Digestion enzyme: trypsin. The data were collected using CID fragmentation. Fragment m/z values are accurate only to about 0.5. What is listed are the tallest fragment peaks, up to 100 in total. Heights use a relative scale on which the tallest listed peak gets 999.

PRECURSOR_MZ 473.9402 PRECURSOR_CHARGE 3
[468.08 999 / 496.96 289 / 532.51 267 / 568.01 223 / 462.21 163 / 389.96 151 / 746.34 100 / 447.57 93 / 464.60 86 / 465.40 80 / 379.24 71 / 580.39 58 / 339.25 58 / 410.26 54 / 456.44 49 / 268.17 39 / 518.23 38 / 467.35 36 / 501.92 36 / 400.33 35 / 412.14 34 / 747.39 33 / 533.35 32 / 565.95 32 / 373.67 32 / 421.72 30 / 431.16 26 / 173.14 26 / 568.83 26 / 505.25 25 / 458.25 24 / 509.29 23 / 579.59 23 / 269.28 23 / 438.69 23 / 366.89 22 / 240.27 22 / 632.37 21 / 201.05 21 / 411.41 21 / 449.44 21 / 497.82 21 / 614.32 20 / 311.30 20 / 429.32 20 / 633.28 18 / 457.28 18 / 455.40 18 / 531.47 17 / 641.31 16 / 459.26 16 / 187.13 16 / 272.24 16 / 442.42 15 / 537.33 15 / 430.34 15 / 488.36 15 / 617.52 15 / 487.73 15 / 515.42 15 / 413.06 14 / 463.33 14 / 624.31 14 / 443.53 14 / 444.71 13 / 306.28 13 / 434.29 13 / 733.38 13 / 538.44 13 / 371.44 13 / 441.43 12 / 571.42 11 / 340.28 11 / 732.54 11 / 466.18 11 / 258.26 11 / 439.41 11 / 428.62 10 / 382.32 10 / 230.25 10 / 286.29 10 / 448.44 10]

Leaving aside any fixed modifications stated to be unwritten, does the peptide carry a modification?
No.

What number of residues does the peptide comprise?
Its length is 13 residues.

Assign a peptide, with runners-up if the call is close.
EGVAAVDKLHKPR - 0.99

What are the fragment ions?
268.17 b3-H2O; 389.96 y6²⁺; 400.33 y3; 447.57 y7²⁺; 468.08 p-H2O³⁺; 496.96 y8²⁺; 532.51 y9²⁺; 568.01 y10²⁺

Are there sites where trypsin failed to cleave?
1, after K8.

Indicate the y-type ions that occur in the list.
y3, y6, y7, y8, y9 and y10.